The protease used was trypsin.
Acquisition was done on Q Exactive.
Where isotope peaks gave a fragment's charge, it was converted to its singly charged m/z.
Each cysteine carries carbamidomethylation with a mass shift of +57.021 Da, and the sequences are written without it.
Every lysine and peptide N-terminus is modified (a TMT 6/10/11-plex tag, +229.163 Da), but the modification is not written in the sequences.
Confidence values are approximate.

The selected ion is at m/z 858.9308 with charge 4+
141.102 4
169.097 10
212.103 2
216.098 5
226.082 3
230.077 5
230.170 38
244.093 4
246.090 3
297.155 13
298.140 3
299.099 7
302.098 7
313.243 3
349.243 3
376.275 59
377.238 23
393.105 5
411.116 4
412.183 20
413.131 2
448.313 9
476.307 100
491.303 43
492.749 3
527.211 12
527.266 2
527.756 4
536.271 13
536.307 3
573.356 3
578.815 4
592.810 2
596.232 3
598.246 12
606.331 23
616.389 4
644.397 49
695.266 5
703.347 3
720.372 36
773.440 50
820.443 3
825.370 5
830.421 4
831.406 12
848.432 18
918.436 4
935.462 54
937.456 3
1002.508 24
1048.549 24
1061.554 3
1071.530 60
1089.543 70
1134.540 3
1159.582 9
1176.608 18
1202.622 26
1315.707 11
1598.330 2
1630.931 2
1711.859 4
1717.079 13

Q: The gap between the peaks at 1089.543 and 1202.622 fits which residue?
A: Gap 113.079: leucine or isoleucine (L/I), residue mass 113.084.

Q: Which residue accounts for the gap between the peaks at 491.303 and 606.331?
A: Measured gap 115.028 versus residue mass 115.027: a match to aspartate (D).

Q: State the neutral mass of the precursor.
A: First m/z − 1.00728, then × 4: 3431.694 Da.

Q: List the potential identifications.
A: FVPAENDSILMNPAQDGEVQLSQNDDK (0.99)

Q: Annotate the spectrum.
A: 376.28 = y1; 491.30 = y2; 606.33 = y3; 720.37 = y4; 848.43 = y5; 935.46 = y6; 1048.55 = y7; 1176.61 = y8; 377.24 = b1; 476.31 = b2; 573.36 = b3; 644.40 = b4; 773.44 = b5; 1002.51 = b7; 1089.54 = b8; 1202.62 = b9; 1315.71 = b10; 703.35 = y4-NH3; 830.42 = y5-H2O; 831.41 = y5-NH3; 918.44 = y6-NH3; 1159.58 = y8-NH3; 1071.53 = b8-H2O; 1711.86 = b14-NH3; 349.24 = a1; 448.31 = a2; 1061.55 = a8; 141.10 = int. PA-CO; 169.10 = int. PA; 212.10 = int. NP; 216.10 = int. SQ; 226.08 = int. EN-H2O; 230.08 = int. ND; 244.09 = int. EN; 246.09 = int. MN; 297.16 = int. PAQ; 298.14 = int. PAE; 302.10 = int. DGE; 412.18 = int. PAEN; 527.21 = int. PAEND; 598.25 = int. PAQDGE; 230.17 = cleaved tag

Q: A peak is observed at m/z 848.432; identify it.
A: The peak at m/z 848.432 comes from y5, that is, the last 5 residues (QNDDK), charge 1+.

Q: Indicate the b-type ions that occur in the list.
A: b1, b2, b3, b4, b5, b7, b8, b9 and b10.